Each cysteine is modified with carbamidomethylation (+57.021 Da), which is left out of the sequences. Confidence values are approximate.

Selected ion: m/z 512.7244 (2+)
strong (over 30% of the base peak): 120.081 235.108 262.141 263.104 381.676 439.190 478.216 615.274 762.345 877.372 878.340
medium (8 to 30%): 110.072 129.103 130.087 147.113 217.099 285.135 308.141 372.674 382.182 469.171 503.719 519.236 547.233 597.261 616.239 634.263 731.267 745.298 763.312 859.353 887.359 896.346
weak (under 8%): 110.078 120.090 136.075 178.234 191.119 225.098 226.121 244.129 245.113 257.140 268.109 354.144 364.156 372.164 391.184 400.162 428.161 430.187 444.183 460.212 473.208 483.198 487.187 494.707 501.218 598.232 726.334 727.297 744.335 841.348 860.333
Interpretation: FDFHSEDK, probability 0.99
Modified residues: none | Formula: C46H61N11O16 | Theoretical neutral mass: 1023.4298 Da | Intensity explained: 86% | Observed mass: 1023.434 Da
Matched peaks:
147.113,y(1)
262.141,y(2)
391.184,y(3)
478.216,y(4)
615.274,y(5)
308.141,y(5)²⁺
762.345,y(6)
381.676,y(6)²⁺
877.372,y(7)
439.190,y(7)²⁺
263.104,b(2)
547.233,b(4)
634.263,b(5)
763.312,b(6)
878.340,b(7)
129.103,y(1)-H2O
130.087,y(1)-NH3
244.129,y(2)-H2O
245.113,y(2)-NH3
597.261,y(5)-H2O
744.335,y(6)-H2O
372.674,y(6)-H2O²⁺
859.353,y(7)-H2O
430.187,y(7)-H2O²⁺
745.298,b(6)-H2O
235.108,a(2)
519.236,a(4)
503.719,precursor-H2O²⁺
225.098,int(HS)
257.140,int(FH-CO)
285.135,int(FH)
354.144,int(HSE)
400.162,int(DFH)
469.171,int(HSED)
110.072,H immonium
120.081,F immonium

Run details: Peptides were produced with trypsin as the protease. Setup: Orbitrap Fusion Lumos, HCD.